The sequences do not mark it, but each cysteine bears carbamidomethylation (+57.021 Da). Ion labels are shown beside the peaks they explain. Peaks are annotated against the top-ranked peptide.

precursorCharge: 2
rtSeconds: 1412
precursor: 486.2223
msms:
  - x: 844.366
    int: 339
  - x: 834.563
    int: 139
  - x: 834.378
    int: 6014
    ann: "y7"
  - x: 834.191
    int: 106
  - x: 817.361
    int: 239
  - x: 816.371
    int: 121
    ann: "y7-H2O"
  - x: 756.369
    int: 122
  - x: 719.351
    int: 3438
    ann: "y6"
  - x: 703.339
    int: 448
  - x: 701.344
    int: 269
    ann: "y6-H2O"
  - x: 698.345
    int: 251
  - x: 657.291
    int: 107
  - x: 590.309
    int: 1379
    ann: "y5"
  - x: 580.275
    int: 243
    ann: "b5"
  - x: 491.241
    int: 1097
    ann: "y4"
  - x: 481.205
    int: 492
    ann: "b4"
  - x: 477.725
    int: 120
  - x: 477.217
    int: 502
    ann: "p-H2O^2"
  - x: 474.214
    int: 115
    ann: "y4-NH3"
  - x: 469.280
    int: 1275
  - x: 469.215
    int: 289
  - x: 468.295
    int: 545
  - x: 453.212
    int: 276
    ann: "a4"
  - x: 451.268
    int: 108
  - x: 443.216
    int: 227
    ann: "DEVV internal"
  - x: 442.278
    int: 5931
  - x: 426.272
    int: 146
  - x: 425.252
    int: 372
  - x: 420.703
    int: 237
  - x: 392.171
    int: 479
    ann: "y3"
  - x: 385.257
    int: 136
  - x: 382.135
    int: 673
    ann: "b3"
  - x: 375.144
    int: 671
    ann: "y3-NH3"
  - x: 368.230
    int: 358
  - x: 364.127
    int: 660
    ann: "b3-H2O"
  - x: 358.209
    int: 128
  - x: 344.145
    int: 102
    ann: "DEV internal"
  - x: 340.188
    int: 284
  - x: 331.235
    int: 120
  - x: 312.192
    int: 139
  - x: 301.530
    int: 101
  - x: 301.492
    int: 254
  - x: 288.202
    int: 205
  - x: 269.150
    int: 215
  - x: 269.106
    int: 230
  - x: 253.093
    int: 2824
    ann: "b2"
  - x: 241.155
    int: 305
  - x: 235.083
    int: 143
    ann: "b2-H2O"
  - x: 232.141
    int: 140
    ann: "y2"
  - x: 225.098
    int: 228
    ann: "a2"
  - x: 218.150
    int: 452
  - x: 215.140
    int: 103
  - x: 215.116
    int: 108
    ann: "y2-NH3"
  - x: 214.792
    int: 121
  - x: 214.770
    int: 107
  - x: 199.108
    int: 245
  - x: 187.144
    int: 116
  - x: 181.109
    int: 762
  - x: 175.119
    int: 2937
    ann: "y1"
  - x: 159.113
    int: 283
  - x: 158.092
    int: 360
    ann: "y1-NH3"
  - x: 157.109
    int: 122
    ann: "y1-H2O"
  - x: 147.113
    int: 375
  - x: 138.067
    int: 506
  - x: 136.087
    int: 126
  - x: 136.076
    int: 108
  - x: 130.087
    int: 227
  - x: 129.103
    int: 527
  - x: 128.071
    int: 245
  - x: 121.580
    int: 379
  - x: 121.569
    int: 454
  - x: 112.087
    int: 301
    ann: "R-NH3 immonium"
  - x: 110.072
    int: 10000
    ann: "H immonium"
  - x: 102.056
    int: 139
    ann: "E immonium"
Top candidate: HDEVVCGR - 99%
Mods: only the fixed ones
Chemical formula: C38H62N14O14S
Monoisotopic mass: 970.4291 Da
Precursor error: +1.0 ppm
Matched intensity: 65%
Backbone bonds with an ion: 7 of 7
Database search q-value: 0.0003
Residues the ladder does not order: none

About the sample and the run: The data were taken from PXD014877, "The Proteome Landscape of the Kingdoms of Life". Experimental condition: organism: Gallus gallus; fraction: high-pH fraction 7. enzyme=trypsin. Instrument: Q Exactive (fragmentation by HCD).